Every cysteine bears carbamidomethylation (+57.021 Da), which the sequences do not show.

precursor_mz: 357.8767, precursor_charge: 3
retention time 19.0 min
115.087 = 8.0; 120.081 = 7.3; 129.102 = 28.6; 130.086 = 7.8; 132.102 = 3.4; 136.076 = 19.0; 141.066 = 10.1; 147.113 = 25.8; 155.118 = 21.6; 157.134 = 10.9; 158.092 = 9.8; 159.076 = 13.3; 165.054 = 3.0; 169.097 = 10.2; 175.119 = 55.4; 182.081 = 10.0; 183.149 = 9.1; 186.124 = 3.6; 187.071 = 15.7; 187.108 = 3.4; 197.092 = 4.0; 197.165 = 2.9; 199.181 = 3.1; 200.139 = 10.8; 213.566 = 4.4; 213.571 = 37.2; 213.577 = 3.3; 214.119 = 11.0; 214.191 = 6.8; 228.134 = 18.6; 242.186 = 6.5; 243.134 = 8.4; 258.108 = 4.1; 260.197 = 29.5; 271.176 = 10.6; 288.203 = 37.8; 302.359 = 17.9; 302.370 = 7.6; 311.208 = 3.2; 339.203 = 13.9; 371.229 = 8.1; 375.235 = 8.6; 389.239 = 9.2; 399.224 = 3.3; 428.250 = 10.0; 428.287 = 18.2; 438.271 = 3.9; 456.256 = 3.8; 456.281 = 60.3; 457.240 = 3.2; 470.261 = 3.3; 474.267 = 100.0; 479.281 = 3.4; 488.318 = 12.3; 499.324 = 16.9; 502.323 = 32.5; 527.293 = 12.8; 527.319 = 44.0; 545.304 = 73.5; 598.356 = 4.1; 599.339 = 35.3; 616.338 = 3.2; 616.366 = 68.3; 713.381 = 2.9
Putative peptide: KLDVAADALR
Posterior probability: 0.99
Lower-ranked matches: nothing close
Modifications: none | Elemental formula: C46H82N14O15 | Precursor mass error: -0.1 ppm | Explained intensity: 49% | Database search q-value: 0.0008
Fragment ions:
115.087 = 8.0 unknown; 120.081 = 7.3 unknown; 129.102 = 28.6 unknown; 130.086 = 7.8 unknown; 132.102 = 3.4 unknown; 136.076 = 19.0 unknown; 141.066 = 10.1 unknown; 147.113 = 25.8 unknown; 155.118 = 21.6 unknown; 157.134 = 10.9 unknown; 158.092 = 9.8 y(1)-NH3; 159.076 = 13.3 internal AD-CO; 165.054 = 3.0 unknown; 169.097 = 10.2 unknown; 175.119 = 55.4 y(1); 182.081 = 10.0 unknown; 183.149 = 9.1 unknown; 186.124 = 3.6 unknown; 187.071 = 15.7 internal AD; 187.108 = 3.4 unknown; 197.092 = 4.0 unknown; 197.165 = 2.9 unknown; 199.181 = 3.1 unknown; 200.139 = 10.8 unknown; 213.566 = 4.4 unknown; 213.571 = 37.2 unknown; 213.577 = 3.3 unknown; 214.119 = 11.0 unknown; 214.191 = 6.8 a(2); 228.134 = 18.6 unknown; 242.186 = 6.5 b(2); 243.134 = 8.4 unknown; 258.108 = 4.1 internal AAD; 260.197 = 29.5 unknown; 271.176 = 10.6 y(2)-NH3; 288.203 = 37.8 y(2); 302.359 = 17.9 unknown; 302.370 = 7.6 unknown; 311.208 = 3.2 unknown; 339.203 = 13.9 b(3)-H2O; 371.229 = 8.1 unknown; 375.235 = 8.6 unknown; 389.239 = 9.2 unknown; 399.224 = 3.3 internal LDVA; 428.250 = 10.0 unknown; 428.287 = 18.2 a(4); 438.271 = 3.9 b(4)-H2O; 456.256 = 3.8 y(4)-H2O; 456.281 = 60.3 b(4); 457.240 = 3.2 y(4)-NH3; 470.261 = 3.3 unknown; 474.267 = 100.0 y(4); 479.281 = 3.4 unknown; 488.318 = 12.3 unknown; 499.324 = 16.9 a(5); 502.323 = 32.5 unknown; 527.293 = 12.8 y(5)-H2O; 527.319 = 44.0 b(5); 545.304 = 73.5 y(5); 598.356 = 4.1 b(6); 599.339 = 35.3 unknown; 616.338 = 3.2 y(6); 616.366 = 68.3 unknown; 713.381 = 2.9 b(7)

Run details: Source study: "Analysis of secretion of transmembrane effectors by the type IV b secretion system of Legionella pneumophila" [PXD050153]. Organism: Legionella pneumophila. The proteins were cleaved with trypsin. Measured on Q Exactive (HCD).